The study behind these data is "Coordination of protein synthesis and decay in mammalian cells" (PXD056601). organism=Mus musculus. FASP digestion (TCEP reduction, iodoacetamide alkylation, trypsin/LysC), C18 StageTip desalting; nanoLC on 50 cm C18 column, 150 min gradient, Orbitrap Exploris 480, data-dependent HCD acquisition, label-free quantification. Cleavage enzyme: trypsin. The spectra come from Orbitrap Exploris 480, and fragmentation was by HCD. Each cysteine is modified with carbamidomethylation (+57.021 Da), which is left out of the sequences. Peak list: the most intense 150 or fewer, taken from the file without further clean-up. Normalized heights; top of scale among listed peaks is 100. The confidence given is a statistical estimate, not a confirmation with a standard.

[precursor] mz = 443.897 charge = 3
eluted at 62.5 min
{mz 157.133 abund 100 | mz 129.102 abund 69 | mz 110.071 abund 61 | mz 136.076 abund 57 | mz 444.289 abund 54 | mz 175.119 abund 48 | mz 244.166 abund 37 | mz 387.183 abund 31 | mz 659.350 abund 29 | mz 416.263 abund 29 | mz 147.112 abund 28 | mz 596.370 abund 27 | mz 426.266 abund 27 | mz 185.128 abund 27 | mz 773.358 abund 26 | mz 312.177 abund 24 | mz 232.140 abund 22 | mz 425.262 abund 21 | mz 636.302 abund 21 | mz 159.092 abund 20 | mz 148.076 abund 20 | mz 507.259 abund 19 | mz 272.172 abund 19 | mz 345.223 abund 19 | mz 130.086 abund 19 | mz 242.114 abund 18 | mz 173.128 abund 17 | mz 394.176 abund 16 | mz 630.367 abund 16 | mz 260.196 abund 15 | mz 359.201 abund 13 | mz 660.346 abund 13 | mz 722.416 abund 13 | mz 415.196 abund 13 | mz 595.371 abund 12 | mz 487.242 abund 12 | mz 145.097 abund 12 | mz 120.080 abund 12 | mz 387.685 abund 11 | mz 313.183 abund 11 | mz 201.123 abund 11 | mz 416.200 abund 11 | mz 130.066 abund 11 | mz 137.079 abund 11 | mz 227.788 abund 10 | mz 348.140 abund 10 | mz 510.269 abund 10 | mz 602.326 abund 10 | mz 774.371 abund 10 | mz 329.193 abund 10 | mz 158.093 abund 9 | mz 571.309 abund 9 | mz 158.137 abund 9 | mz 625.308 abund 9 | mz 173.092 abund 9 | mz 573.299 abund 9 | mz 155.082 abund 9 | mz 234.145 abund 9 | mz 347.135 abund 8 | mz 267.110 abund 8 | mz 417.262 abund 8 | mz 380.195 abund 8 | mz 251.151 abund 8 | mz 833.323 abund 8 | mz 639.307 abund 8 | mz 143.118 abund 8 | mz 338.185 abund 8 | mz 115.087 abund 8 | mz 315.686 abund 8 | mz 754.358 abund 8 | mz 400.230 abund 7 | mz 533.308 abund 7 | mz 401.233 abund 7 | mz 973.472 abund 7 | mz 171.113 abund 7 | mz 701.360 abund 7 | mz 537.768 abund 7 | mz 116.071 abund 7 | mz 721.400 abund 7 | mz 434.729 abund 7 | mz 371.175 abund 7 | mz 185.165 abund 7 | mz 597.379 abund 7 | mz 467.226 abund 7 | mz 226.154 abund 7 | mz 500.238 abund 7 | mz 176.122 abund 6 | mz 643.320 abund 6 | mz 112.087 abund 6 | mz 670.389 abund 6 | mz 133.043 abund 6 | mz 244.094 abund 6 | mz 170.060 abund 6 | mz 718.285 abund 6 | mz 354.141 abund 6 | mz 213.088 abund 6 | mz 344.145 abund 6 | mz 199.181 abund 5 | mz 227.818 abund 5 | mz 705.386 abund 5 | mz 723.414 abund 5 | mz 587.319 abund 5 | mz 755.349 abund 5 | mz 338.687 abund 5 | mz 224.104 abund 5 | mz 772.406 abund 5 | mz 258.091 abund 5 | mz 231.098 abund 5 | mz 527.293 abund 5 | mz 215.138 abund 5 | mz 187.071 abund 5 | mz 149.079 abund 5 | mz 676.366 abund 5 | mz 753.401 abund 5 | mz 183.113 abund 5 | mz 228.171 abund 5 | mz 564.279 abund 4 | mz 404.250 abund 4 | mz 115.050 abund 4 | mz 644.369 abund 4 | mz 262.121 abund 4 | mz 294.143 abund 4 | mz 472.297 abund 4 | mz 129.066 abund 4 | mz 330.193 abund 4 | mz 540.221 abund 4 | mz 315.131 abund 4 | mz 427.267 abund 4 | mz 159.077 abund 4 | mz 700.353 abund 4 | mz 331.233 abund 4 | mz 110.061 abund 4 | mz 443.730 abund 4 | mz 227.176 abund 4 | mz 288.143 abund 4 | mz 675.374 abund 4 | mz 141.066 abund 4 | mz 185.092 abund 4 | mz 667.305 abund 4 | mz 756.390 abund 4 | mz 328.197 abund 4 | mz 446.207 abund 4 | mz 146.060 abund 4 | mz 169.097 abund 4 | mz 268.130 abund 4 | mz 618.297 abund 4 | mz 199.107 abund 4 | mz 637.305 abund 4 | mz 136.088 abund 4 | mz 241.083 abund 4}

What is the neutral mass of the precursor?
1328.669 Da, obtained as 3 × (m/z − 1.00728).

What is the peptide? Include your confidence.
  AIATSLHEICSK (confidence 0.99)

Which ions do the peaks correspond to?
Imm-H: 110.071
y1-H2O: 129.102
y1-NH3: 130.086
Imm-C(cam): 133.043
y1: 147.112
a2: 157.133
a2+i: 158.137
b2: 185.128
a3: 228.171
y2: 234.145
int. SLH: 338.185
int. LHE: 380.195
y6²⁺: 387.183
y6²⁺+i: 387.685
y3: 394.176
int. SLHE: 467.226
y8²⁺: 487.242
y4: 507.259
y9²⁺: 537.768
int. HEIC: 540.221
y10-H2O²⁺: 564.279
y5-H2O: 618.297
y5: 636.302
y5+i: 637.305
y6-H2O: 755.349
y6: 773.358
y8: 973.472

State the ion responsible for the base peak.
m/z 157.133 is assigned as a2, that is, the first 2 residues (AI), charge 1+, minus CO.

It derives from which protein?
Amyloid beta precursor protein binding family B member 2 (Apbb2, Q9DBR4), residues 538 to 549.

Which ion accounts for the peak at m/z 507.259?
The signal at m/z 507.259 is annotated y4: the last 4 residues (ICSK), charge 1+.

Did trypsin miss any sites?
No missed sites.